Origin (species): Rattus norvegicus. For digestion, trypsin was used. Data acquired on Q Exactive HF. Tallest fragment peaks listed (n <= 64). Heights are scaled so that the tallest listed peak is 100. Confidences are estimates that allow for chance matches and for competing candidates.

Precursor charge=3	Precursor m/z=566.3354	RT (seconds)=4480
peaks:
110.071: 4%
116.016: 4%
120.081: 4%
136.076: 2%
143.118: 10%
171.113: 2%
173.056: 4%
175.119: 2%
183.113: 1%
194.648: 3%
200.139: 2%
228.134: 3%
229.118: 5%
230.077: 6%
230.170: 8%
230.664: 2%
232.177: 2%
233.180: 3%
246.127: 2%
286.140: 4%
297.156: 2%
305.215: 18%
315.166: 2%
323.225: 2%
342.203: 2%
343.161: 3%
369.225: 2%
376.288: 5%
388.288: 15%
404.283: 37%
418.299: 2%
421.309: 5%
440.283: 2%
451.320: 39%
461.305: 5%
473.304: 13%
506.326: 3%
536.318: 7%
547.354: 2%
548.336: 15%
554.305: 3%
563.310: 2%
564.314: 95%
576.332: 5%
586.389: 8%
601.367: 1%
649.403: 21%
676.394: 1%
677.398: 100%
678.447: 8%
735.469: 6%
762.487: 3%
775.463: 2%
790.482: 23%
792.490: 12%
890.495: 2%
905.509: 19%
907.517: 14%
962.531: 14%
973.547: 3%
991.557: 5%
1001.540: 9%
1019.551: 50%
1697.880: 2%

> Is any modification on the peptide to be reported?
Yep: a TMTpro tag on the N-terminus, carbamidomethylation on C2 and a TMTpro tag on K10.

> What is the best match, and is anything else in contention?
(tmtpro)-VC(cam)ILDGGINK(tmtpro) [99%]

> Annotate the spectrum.
y1 = 451.32, y3 = 678.45, y4 = 735.47, y5 = 792.49, y6 = 907.52, b1 = 404.28, b2 = 564.31, b3 = 677.40, b4 = 790.48, b5 = 905.51, b6 = 962.53, b7 = 1019.55, y2-18 = 547.35, y2-17 = 548.34, y5-17 = 775.46, y6-17 = 890.50, b7-18 = 1001.54, a1 = 376.29, a2 = 536.32, a3 = 649.40, a4 = 762.49, a7 = 991.56, int GI-28 = 143.12, int GI = 171.11, int DG = 173.06, int IN-28 = 200.14, int IN = 228.13, int LD = 229.12, int DGG = 230.08, int LDG = 286.14, int ILD = 342.20, int LDGG = 343.16, whole tag = 305.22